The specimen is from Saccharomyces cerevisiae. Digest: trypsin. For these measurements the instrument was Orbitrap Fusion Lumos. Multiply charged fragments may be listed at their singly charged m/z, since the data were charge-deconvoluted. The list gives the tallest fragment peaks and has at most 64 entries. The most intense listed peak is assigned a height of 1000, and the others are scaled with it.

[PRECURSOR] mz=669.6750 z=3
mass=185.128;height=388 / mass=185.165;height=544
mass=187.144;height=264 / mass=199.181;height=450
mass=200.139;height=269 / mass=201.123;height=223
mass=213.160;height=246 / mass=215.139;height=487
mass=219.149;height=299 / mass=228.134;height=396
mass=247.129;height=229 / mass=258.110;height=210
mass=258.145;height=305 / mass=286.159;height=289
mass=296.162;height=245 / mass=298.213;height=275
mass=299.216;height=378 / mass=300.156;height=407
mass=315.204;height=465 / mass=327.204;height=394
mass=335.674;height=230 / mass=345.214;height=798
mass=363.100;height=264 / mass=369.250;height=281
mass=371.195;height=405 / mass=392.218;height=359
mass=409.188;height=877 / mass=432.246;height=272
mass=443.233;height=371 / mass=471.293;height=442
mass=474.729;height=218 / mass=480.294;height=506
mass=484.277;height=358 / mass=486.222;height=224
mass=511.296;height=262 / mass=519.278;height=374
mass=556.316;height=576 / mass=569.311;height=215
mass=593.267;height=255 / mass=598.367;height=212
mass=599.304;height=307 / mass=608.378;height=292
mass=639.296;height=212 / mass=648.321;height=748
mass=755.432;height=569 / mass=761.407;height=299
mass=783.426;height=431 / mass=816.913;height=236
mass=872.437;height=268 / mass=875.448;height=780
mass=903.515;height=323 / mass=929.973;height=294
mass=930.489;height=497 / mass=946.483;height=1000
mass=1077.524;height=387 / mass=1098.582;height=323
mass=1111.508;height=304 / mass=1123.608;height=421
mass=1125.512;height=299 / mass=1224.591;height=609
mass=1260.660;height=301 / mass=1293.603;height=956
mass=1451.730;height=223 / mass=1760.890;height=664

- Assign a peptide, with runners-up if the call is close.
  LAPHHNIFMANLESSPTK - firm

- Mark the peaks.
  m/z 185.128: b2
m/z 327.204: y3-H2O
m/z 335.674: b6^2
m/z 345.214: y3
m/z 392.218: b7^2
m/z 432.246: y4
m/z 486.222: int(PHHN)
m/z 519.278: y5
m/z 599.304: int(PHHNI)
m/z 648.321: y6
m/z 755.432: a7
m/z 761.407: y7
m/z 783.426: b7
m/z 875.448: y8
m/z 930.489: b8
m/z 946.483: y9
m/z 1077.524: y10
m/z 1224.591: y11
m/z 1451.730: y13

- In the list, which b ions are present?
  b2, b6, b7 and b8.